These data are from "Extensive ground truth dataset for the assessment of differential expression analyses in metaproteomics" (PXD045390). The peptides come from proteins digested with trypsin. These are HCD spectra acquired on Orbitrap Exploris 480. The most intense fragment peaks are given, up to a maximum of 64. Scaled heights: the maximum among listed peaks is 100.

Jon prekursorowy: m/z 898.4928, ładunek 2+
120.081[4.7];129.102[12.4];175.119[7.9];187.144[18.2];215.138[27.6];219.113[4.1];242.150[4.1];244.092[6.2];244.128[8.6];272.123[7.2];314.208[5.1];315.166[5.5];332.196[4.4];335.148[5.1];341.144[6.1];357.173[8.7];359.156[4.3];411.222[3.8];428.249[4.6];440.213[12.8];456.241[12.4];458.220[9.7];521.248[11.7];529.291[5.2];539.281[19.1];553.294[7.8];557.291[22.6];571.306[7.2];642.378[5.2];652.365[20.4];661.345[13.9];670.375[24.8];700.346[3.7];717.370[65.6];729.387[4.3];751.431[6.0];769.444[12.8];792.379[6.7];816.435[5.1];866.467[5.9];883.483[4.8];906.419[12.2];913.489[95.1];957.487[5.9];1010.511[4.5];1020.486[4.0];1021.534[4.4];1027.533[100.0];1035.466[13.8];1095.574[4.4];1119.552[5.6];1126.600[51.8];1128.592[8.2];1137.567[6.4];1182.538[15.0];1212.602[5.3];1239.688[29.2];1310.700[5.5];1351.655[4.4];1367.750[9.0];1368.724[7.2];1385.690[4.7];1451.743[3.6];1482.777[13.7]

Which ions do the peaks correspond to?
y1 at 175.119, y2 at 335.148, y4 at 521.248, y6 at 717.370, y7 at 816.435, y8 at 913.489, y9 at 1027.533, y10 at 1126.600, y11 at 1239.688, y13 at 1367.750, y14 at 1482.777, b2 at 215.138, b3 at 314.208, b6 at 557.291, b7 at 670.375, b8 at 769.444, b9 at 883.483, y6-NH3 at 700.346, y9-NH3 at 1010.511, b4-H2O at 411.222, b6-H2O at 539.281, b7-H2O at 652.365, b8-H2O at 751.431, b9-NH3 at 866.467, a2 at 187.144, a7 at 642.378, internal GAL at 242.150, internal DGA at 244.092, internal DGAL at 357.173

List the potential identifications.
TLVDGALVNPVPVSVC(cam)R (confidence 99%)
Likely interfering peptide: DGVSVAKEIELEDKFENMGAQMVR (3+, m/z 899.11): b3 at 272.123, b4 at 359.156, b5 at 458.220, y6 at 661.345, y7 at 792.379, y9 at 1035.466, y10 at 1182.538